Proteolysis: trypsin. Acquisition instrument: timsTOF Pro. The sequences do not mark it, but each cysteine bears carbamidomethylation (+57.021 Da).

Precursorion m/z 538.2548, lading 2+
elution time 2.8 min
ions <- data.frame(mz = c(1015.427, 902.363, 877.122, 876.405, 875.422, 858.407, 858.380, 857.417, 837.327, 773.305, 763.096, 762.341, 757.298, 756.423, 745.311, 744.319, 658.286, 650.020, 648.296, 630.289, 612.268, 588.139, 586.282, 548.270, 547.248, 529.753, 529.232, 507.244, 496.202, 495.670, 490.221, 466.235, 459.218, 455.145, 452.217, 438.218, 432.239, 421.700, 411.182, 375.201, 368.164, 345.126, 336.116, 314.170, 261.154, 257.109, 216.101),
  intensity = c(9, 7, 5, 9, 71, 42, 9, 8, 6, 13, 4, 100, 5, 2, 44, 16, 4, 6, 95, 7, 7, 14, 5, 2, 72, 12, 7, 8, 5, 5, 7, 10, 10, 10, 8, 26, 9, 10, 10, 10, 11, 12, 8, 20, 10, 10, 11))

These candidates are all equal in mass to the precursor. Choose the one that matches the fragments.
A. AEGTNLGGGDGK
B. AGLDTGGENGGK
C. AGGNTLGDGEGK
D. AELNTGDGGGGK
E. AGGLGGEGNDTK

Candidate D.

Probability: 0.99
Peak annotations:
m/z 762.34: y9
m/z 648.30: y8
m/z 547.25: y7
m/z 875.42: y10
m/z 745.31: y9-NH3
m/z 858.41: y10-NH3
m/z 438.22: y10++
m/z 314.17: b3
m/z 744.32: y9-H2O
m/z 411.18: b4-NH3
m/z 261.15: y3
m/z 375.20: y5
m/z 857.42: y10-H2O
m/z 630.29: y8-H2O
m/z 490.22: y6
m/z 529.23: y7-H2O
m/z 586.28: b6